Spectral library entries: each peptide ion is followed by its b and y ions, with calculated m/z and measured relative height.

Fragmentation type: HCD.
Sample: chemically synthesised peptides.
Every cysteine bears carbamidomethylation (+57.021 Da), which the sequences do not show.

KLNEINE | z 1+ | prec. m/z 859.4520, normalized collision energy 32
242.186, int 11 (b_2)
262.103, int 23 (y_2)
356.229, int 25 (b_3)
375.187, int 11 (y_3)
485.272, int 56 (b_4)
598.356, int 100 (b_5)
618.273, int 6 (y_5)
712.399, int 31 (b_6)

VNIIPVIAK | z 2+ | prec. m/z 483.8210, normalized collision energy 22
147.113, int 1 (y_1)
214.119, int 100 (b_2)
218.150, int 3 (y_2)
327.203, int 48 (b_3)
331.234, int 3 (y_3)
377.265, int 3 (y_7²⁺)
434.287, int 11 (y_8²⁺)
440.287, int 11 (b_4)
527.355, int 93 (y_5)
640.439, int 46 (y_6)
753.523, int 51 (y_7)
867.566, int 12 (y_8)

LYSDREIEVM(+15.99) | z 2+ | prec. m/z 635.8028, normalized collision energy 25
166.053, int 100 (y_1)
265.122, int 54 (y_2)
277.155, int 20 (b_2)
364.187, int 3 (b_3)
394.164, int 8 (y_3)
497.729, int 2 (y_8²⁺)
503.746, int 10 (b_8²⁺)
507.248, int 3 (y_4)
553.280, int 5 (b_9²⁺)
579.261, int 6 (y_9²⁺)
764.357, int 7 (b_6)
792.392, int 2 (y_6)
877.441, int 34 (b_7)
907.419, int 5 (y_7)
994.451, int 77 (y_8)
1006.484, int 88 (b_8)
1105.552, int 83 (b_9)
1157.514, int 12 (y_9)

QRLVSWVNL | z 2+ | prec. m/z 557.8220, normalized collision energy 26
132.102, int 8 (y_1)
246.145, int 47 (y_2)
285.167, int 3 (b_2)
345.213, int 6 (y_3)
385.719, int 11 (b_6²⁺)
435.253, int 10 (b_7²⁺)
492.275, int 10 (b_8²⁺)
497.319, int 18 (b_4)
531.293, int 2 (y_4)
584.352, int 10 (b_5)
770.431, int 54 (b_6)
869.499, int 100 (b_7)
983.542, int 12 (b_8)

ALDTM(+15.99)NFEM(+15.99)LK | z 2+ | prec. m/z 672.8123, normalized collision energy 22
147.113, int 41 (y_1)
185.128, int 78 (b_2)
260.197, int 28 (y_2)
300.155, int 40 (b_3)
401.203, int 23 (b_4)
407.232, int 28 (y_3)
472.714, int 11 (y_7²⁺)
523.238, int 44 (y_8²⁺)
536.275, int 44 (y_4)
548.238, int 17 (b_5)
580.752, int 100 (y_9²⁺)
637.294, int 30 (y_10²⁺)
662.281, int 8 (b_6)
683.343, int 27 (y_5)
797.386, int 49 (y_6)
809.350, int 10 (b_7)
938.392, int 6 (b_8)
944.422, int 31 (y_7)
1045.469, int 29 (y_8)
1085.428, int 8 (b_9)
1160.496, int 62 (y_9)
1198.512, int 11 (b_10)

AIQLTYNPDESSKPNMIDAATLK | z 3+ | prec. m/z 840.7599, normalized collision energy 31
147.113, int 16 (y_1)
185.128, int 42 (b_2)
260.197, int 15 (y_2)
313.187, int 89 (b_3)
361.245, int 16 (y_3)
426.271, int 12 (b_4)
432.282, int 8 (y_4)
503.319, int 27 (y_5)
527.319, int 7 (b_5)
537.287, int 6 (y_10²⁺)
601.334, int 6 (y_11²⁺)
618.346, int 16 (y_6)
688.366, int 6 (y_13²⁺)
731.430, int 6 (y_7)
752.887, int 11 (y_14²⁺)
810.401, int 10 (y_15²⁺)
858.927, int 100 (y_16²⁺)
862.470, int 6 (y_8)
915.949, int 33 (y_17²⁺)
976.513, int 6 (y_9)
997.480, int 25 (y_18²⁺)
1048.004, int 33 (y_19²⁺)
1073.566, int 89 (y_10)
1104.546, int 23 (y_20²⁺)
1168.576, int 4 (y_21²⁺)
1201.661, int 5 (y_11)
1288.693, int 7 (y_12)
1375.725, int 9 (y_13)
1504.768, int 6 (y_14)
1619.795, int 2 (y_15)
1716.847, int 12 (y_16)

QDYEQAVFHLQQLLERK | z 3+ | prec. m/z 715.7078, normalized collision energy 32
147.113, int 3 (y_1)
244.093, int 39 (b_2)
303.214, int 17 (y_2)
407.156, int 14 (b_3)
432.257, int 12 (y_3)
514.317, int 8 (y_8²⁺)
536.199, int 9 (b_4)
545.341, int 23 (y_4)
582.846, int 41 (y_9²⁺)
656.380, int 58 (y_10²⁺)
658.425, int 21 (y_5)
705.914, int 56 (y_11²⁺)
741.433, int 100 (y_12²⁺)
786.483, int 30 (y_6)
805.462, int 58 (y_13²⁺)
869.984, int 45 (y_14²⁺)
914.542, int 45 (y_7)
951.515, int 52 (y_15²⁺)
1009.029, int 24 (y_16²⁺)
1027.626, int 33 (y_8)
1164.685, int 15 (y_9)
1311.753, int 12 (y_10)

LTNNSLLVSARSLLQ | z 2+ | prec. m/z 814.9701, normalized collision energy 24
147.076, int 36 (y_1)
215.139, int 6 (b_2)
260.160, int 40 (y_2)
329.182, int 3 (b_3)
373.245, int 2 (y_3)
443.225, int 10 (b_4)
460.277, int 5 (y_4)
530.257, int 16 (b_5)
585.336, int 1 (b_11²⁺)
616.378, int 16 (y_5)
628.852, int 7 (b_12²⁺)
643.341, int 16 (b_6)
685.394, int 16 (b_13²⁺)
687.415, int 21 (y_6)
707.904, int 7 (y_13²⁺)
741.936, int 25 (b_14²⁺)
756.425, int 14 (b_7)
758.428, int 5 (y_14²⁺)
774.447, int 100 (y_7)
855.493, int 16 (b_8)
873.515, int 64 (y_8)
942.525, int 3 (b_9)
986.599, int 54 (y_9)
1013.563, int 1 (b_10)
1099.683, int 19 (y_10)
1169.664, int 6 (b_11)
1186.715, int 11 (y_11)
1256.696, int 3 (b_12)
1300.758, int 6 (y_12)
1369.780, int 22 (b_13)
1414.801, int 4 (y_13)
1482.864, int 16 (b_14)

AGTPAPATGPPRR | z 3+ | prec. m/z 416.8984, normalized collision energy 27
129.066, int 2 (b_2)
175.119, int 3 (y_1)
230.114, int 6 (b_3)
377.720, int 2 (y_7²⁺)
426.246, int 95 (y_8²⁺)
461.764, int 35 (y_9²⁺)
510.291, int 100 (y_10²⁺)
525.326, int 1 (y_4)
560.815, int 2 (y_11²⁺)
582.347, int 1 (y_5)
589.325, int 4 (y_12²⁺)
683.395, int 1 (y_6)
851.485, int 2 (y_8)

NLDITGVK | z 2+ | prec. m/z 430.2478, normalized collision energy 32
147.113, int 23 (y_1)
228.134, int 14 (b_2)
246.181, int 8 (y_2)
303.203, int 25 (y_3)
343.161, int 5 (b_3)
404.250, int 42 (y_4)
517.334, int 30 (y_5)
632.361, int 100 (y_6)
745.445, int 11 (y_7)

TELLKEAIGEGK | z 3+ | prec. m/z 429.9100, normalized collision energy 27
147.113, int 6 (y_1)
204.134, int 35 (y_2)
231.098, int 61 (b_2)
252.145, int 4 (y_5²⁺)
333.177, int 4 (y_3)
344.182, int 12 (b_3)
357.705, int 2 (b_6²⁺)
390.198, int 65 (y_4)
393.224, int 2 (b_7²⁺)
416.232, int 46 (y_8²⁺)
457.266, int 3 (b_4)
472.774, int 35 (y_9²⁺)
503.282, int 20 (y_5)
529.316, int 100 (y_10²⁺)
574.320, int 23 (y_6)
593.838, int 32 (y_11²⁺)
703.362, int 37 (y_7)
714.403, int 4 (b_6)
785.440, int 13 (b_7)
831.457, int 27 (y_8)
944.541, int 5 (y_9)

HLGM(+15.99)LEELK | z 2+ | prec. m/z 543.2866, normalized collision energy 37
147.113, int 52 (y_1)
228.107, int 2 (b_4²⁺)
251.150, int 100 (b_2)
260.197, int 46 (y_2)
284.649, int 1 (b_5²⁺)
308.172, int 8 (b_3)
349.171, int 2 (b_6²⁺)
389.239, int 13 (y_3)
455.207, int 22 (b_4)
518.282, int 10 (y_4)
568.291, int 20 (b_5)
631.366, int 8 (y_5)
697.334, int 17 (b_6)
778.401, int 2 (y_6)
826.376, int 23 (b_7)
835.423, int 22 (y_7)
939.460, int 2 (b_8)
948.507, int 10 (y_8)

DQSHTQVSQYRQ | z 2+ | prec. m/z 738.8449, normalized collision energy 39
147.076, int 10 (y_1)
244.093, int 46 (b_2)
303.178, int 13 (y_2)
331.125, int 9 (b_3)
466.241, int 25 (y_3)
468.184, int 23 (b_4)
569.231, int 20 (b_5)
573.786, int 19 (y_9²⁺)
594.299, int 15 (y_4)
617.302, int 8 (y_10²⁺)
665.810, int 5 (b_11²⁺)
681.331, int 82 (y_5)
697.290, int 12 (b_6)
780.400, int 64 (y_6)
796.358, int 6 (b_7)
883.390, int 2 (b_8)
908.458, int 70 (y_7)
1009.506, int 100 (y_8)
1011.449, int 2 (b_9)
1146.565, int 15 (y_9)
1233.597, int 13 (y_10)